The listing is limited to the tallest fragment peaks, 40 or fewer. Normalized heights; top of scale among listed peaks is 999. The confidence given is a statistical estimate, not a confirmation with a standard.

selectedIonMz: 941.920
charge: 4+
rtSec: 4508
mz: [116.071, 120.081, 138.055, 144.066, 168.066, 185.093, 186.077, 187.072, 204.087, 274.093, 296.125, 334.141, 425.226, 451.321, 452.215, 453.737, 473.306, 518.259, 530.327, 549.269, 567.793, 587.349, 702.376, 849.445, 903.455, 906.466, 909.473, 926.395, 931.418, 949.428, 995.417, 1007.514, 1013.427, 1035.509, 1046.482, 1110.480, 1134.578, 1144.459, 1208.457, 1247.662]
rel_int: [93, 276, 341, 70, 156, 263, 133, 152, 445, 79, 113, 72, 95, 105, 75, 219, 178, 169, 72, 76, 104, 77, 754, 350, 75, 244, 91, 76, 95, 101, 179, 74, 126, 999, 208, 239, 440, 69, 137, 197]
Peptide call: (+304.21)-PAGGDFGEVLNSTANATSTMTTEPPPEQM(+15.99)TES(+79.97)P
Certainty: 0.75
Next best: (+304.21)-PAGGDFGEVLNSTANATSTMTTEPPPEQM(+15.99)T(+79.97)ESP, 0.15
The fragments leave the site open.
Neutral mass: 3763.651 Da
Annotation (first sequence): [(116.071, "y1"), (120.081, "F immonium"), (185.093, "y2-H3PO4"), (187.072, "internal-GE"), (334.141, "internal-FGE"), (452.215, "internal-PPEQ"), (473.306, "b2"), (530.327, "b3"), (549.269, "internal-PPPEQ"), (587.349, "b4"), (702.376, "b5"), (849.445, "b6"), (906.466, "b7"), (1007.514, "a8"), (1013.427, "y9-H3PO4"), (1035.509, "b8"), (1110.480, "y10-H3PO4"), (1134.578, "b9"), (1144.459, "y10-CH4SO"), (1208.457, "y10"), (1247.662, "b10")]

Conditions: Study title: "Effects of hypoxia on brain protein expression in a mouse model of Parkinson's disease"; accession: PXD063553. Organism(s): Mus musculus. The sample: strain: C57BL/6J; material: substantia nigra; extract: phosphopeptide enrichment (Fe-NTA); method: TMTpro multiplex, Orbitrap LC-MS/MS; mixed conditions: alpha-synuclein monomer or preformed fibril injection, normoxia (21% oxygen) or hypoxia (11% oxygen). Protease used: trypsin. The technique used to fragment the peptides was HCD.